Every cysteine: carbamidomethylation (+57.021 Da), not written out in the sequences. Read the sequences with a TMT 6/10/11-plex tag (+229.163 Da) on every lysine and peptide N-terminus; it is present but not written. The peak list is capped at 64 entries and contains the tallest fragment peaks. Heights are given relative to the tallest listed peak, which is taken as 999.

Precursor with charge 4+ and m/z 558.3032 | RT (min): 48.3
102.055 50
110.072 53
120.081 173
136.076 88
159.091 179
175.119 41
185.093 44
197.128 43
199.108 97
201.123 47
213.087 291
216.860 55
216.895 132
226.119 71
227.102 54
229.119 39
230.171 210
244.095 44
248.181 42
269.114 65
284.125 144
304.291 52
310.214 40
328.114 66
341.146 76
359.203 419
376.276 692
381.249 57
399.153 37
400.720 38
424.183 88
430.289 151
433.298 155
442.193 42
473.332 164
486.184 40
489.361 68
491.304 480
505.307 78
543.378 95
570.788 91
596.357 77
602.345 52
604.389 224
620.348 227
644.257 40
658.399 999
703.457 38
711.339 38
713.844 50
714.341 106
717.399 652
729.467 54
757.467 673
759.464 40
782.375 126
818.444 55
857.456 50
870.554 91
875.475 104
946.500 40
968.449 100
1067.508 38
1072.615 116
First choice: SLLDVISDPDAGTPEDK
Assignment confidence: near certain
Also possible: none
Species: Rattus norvegicus; Precursor neutral mass: 2229.184 Da; Stretches of unproven order: S1-L2, S7-D8, P9-D10
Peak assignments: 102.055 imm E, 185.093 int(DP-CO), 199.108 int(TP), 201.123 int(IS), 213.087 int(DP), 227.102 int(PE), 229.119 int(LD), 230.171 tag ion, 244.095 int(DAG), 284.125 int(PDA), 328.114 int(DPD), 341.146 int(PDAG), 359.203 y4++, 376.276 y1, 399.153 int(DPDA), 400.720 y5-H2O++, 430.289 b2, 442.193 int(PDAGT), 491.304 y2, 543.378 b3, 570.788 y9-H2O++, 602.345 y3-H2O, 620.348 y3, 658.399 b4, 717.399 y4, 729.467 a5, 757.467 b5, 818.444 y5, 857.456 y6-H2O, 870.554 b6, 875.475 y6, 946.500 y7, 1072.615 b8

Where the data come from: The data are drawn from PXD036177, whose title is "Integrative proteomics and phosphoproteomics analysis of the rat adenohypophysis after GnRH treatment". Source species: Rattus norvegicus. The digesting enzyme was trypsin. The fragmentation method was HCD, and the measurements were made on Q Exactive HF.